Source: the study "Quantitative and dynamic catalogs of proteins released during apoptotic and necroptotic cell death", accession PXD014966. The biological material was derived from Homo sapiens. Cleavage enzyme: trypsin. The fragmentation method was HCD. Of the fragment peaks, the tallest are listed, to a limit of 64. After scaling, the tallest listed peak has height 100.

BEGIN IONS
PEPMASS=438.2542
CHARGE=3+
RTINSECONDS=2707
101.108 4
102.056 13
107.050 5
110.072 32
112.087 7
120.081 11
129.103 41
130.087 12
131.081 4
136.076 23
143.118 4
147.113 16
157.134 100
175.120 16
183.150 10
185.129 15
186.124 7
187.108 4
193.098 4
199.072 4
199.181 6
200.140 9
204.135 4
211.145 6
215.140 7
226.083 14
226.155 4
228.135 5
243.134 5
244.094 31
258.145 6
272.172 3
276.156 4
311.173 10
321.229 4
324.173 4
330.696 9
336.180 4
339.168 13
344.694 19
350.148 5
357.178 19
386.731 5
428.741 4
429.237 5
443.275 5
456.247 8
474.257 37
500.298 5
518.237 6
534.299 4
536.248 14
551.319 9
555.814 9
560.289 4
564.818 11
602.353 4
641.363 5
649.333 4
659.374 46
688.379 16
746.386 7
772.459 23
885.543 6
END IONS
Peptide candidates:
1) AIENLIGKPTEK [99%]
Calculated monoisotopic mass: 1311.7398 Da; Precursor mass error: +0.7 ppm; Cleavages seen: 9 of 11; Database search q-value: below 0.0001; Protein: Remodeling and spacing factor 1 (RSF1, Q96T23); Residues: 1379-1390
Explained peaks: 157.134: a2 | 659.374: y6 | 129.103: y1-H2O | 474.257: y4 | 244.094: int EN | 772.459: y7 | 357.178: int IEN | 147.113: y1 | 185.129: b2 | 226.083: int EN-H2O | 102.056: immonium E | 339.168: int IEN-H2O | 130.087: y1-NH3 | 564.818: y10²⁺ | 555.814: y10-H2O²⁺ | 200.140: int NL-CO | 456.247: y4-H2O | 186.124: int GK | 215.140: int IE-CO | 258.145: y2-H2O | 885.543: y8 | 641.363: y6-H2O | 228.135: int NL | 500.298: y9²⁺ | 243.134: int IE | 386.731: y7²⁺ | 443.275: y8²⁺ | 602.353: y5 | 101.108: immonium K | 276.156: y2 | 226.155: int KP